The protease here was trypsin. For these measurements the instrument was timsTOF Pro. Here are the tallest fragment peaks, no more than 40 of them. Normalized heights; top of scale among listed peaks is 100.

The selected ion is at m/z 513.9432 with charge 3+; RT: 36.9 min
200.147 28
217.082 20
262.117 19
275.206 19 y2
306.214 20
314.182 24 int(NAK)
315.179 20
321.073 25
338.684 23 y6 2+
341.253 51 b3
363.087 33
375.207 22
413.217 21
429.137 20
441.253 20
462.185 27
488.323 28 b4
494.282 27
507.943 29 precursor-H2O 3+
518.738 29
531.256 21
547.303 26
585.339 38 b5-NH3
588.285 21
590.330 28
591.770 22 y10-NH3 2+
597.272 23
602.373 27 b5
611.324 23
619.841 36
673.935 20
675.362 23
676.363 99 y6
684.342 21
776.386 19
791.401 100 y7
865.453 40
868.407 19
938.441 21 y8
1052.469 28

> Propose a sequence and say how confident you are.
KVLFNFDSENAKK (0.99)

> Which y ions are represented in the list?
y2, y6, y7 and y8.

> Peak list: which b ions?
b3, b4 and b5.